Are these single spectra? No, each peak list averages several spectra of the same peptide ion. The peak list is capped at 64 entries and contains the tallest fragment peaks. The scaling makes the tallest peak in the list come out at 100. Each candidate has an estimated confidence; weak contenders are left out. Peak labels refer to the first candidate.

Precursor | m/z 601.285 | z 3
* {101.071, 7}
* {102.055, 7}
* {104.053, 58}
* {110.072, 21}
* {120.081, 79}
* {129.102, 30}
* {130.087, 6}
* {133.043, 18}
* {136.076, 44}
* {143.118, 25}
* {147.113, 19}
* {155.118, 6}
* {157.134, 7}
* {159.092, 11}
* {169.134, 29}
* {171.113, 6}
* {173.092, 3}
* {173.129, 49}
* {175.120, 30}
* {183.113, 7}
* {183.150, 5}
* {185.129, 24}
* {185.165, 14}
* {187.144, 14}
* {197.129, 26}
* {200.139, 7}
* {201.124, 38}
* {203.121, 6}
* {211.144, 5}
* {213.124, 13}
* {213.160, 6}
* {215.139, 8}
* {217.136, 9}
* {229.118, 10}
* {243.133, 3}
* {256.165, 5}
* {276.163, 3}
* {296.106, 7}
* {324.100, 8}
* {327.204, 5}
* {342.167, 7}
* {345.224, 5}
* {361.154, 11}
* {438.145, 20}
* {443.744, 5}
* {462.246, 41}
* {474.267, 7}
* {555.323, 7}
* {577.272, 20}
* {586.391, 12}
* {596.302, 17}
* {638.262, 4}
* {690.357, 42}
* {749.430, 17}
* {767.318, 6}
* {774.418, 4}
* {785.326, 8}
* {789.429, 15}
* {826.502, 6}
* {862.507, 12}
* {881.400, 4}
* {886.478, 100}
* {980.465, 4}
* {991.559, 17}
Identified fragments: 175.120: y1 +R | 276.163: y2 +T | 462.246: y3 +W | 577.272: y4 +D | 690.357: y5 +L | 789.429: y6 +V | 886.478: y7 +P | 443.744: y7(2+) | 201.124: b2 +TV | 361.154: b3 +C(+57.02) | 638.262: b5 +YN | 785.326: b6 +F | 183.113: b2-H2O | 767.318: b6-H2O | 173.129: a2 | 169.134: int(PV-CO) | 185.165: int(VL-CO) | 197.129: int(PV) | 213.160: int(VL) | 229.118: int(LD) | 296.106: int(C(+57.02)Y-CO) | 324.100: int(C(+57.02)Y) | 438.145: int(C(+57.02)YN) | 104.053: imm M | 120.081: imm F | 133.043: imm C(cam) | 136.076: imm Y | 159.092: imm W
Likeliest peptide: TVC(+57.02)YNFMPVLDWTR (confidence 99%)
Modifications: carbamidomethylation on C3; Share of listed intensity explained: 66%; Cleavages seen: 11 of 13; Residues the ladder does not order: T1-V2, Y4-N5

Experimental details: The sample originates from Escherichia coli. Acquired with HCD fragmentation.